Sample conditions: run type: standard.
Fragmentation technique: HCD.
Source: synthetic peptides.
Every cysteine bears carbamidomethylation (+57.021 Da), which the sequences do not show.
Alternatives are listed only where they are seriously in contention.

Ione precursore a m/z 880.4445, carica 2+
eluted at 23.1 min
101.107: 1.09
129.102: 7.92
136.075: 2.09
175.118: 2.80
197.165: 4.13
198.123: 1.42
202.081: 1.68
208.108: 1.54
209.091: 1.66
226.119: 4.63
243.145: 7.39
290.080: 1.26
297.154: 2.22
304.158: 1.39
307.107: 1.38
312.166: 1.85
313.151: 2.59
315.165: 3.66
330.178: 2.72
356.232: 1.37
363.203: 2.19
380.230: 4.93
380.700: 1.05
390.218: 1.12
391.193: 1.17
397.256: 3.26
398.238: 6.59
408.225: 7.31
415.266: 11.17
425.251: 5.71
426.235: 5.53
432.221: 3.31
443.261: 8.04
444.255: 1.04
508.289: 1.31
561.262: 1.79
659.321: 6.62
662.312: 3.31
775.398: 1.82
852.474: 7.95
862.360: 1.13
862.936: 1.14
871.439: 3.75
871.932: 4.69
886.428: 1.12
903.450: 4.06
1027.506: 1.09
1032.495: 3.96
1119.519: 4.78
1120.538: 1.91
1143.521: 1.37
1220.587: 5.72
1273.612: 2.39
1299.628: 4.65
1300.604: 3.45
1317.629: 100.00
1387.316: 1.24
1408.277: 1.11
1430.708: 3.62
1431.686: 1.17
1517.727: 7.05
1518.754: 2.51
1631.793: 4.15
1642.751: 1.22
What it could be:
* KNSIPTSEQLTEQER: almost certain
Modified residues: none | Calculated monoisotopic mass: 1758.8748 Da | Error: -0.2 ppm | Bond coverage: 14 of 14 | Order not fixed by the main ion series: none
Peak labels: a1 101.107 | y1 175.118 | internal NS 202.081 | b2-NH3 226.119 | b2 243.145 | internal NSI-H2O 297.154 | y2 304.158 | b3-H2O 312.166 | b3-NH3 313.151 | internal NSI 315.165 | b3 330.178 | a4 415.266 | b4-H2O 425.251 | b4-NH3 426.235 | y3 432.221 | b4 443.261 | y4 561.262 | y11++ 659.321 | y5 662.312 | y6 775.398 | parent-H2O++ 871.439 | parent-NH3++ 871.932 | y7-NH3 886.428 | y7 903.450 | y8 1032.495 | y9 1119.519 | y10 1220.587 | y11-H2O 1299.628 | y11-NH3 1300.604 | y11 1317.629 | y12 1430.708 | y13 1517.727 | y14 1631.793